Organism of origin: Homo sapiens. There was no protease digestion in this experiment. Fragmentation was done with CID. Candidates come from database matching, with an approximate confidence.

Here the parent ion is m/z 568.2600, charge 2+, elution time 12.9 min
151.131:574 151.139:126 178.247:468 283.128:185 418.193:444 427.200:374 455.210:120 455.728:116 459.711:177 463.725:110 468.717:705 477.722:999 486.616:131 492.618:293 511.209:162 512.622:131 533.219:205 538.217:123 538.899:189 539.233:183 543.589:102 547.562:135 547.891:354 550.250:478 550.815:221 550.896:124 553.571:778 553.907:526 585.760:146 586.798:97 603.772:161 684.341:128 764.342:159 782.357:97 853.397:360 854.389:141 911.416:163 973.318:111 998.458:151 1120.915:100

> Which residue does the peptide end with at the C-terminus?
Tyrosine (Y)

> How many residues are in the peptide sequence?
It has 10 residues.

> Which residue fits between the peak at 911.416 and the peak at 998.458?
Peak-to-peak difference 87.042; matches serine (S), residue mass 87.032.

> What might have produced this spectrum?
HSRNEGTATY (confidence 0.99)

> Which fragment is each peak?
y2: 283.128
b8-H2O++: 418.193
b8++: 427.200
y4: 455.210
b9-H2O++: 468.717
b9++: 477.722
b7-H2O: 764.342
b7: 782.357
b8: 853.397
y8: 911.416
y9: 998.458